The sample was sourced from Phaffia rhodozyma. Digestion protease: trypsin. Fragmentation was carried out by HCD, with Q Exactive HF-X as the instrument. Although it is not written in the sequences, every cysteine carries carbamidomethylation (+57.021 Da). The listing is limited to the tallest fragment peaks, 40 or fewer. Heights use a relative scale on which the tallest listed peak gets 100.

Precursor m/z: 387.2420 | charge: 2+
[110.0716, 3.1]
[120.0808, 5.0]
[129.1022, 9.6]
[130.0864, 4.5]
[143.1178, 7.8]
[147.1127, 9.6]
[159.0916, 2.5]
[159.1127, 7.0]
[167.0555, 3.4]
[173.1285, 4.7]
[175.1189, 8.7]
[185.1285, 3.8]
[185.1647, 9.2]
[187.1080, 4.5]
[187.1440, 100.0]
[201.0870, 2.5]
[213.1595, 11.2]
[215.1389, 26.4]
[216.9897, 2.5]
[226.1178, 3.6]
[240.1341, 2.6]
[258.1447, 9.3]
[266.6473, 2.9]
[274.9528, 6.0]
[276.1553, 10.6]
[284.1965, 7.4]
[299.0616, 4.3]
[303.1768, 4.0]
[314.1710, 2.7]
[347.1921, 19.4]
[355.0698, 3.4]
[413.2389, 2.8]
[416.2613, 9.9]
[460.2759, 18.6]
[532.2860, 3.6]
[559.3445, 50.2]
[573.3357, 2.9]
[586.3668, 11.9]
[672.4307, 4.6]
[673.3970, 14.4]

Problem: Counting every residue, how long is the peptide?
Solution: It has 7 residues.

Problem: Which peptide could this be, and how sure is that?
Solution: TLVLAEK (99%)

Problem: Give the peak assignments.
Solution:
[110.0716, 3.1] ?
[120.0808, 5.0] ?
[129.1022, 9.6] y1-H2O
[130.0864, 4.5] y1-NH3
[143.1178, 7.8] ?
[147.1127, 9.6] y1
[159.0916, 2.5] ?
[159.1127, 7.0] ?
[167.0555, 3.4] ?
[173.1285, 4.7] ?
[175.1189, 8.7] ?
[185.1285, 3.8] int. LA
[185.1647, 9.2] int. LV-CO
[187.1080, 4.5] ?
[187.1440, 100.0] a2
[201.0870, 2.5] int. AE
[213.1595, 11.2] int. LV
[215.1389, 26.4] b2
[216.9897, 2.5] ?
[226.1178, 3.6] ?
[240.1341, 2.6] ?
[258.1447, 9.3] y2-H2O
[266.6473, 2.9] ?
[274.9528, 6.0] ?
[276.1553, 10.6] y2
[284.1965, 7.4] int. VLA
[299.0616, 4.3] ?
[303.1768, 4.0] ?
[314.1710, 2.7] int. LAE
[347.1921, 19.4] y3
[355.0698, 3.4] ?
[413.2389, 2.8] int. VLAE
[416.2613, 9.9] ?
[460.2759, 18.6] y4
[532.2860, 3.6] ?
[559.3445, 50.2] y5
[573.3357, 2.9] ?
[586.3668, 11.9] ?
[672.4307, 4.6] y6
[673.3970, 14.4] ?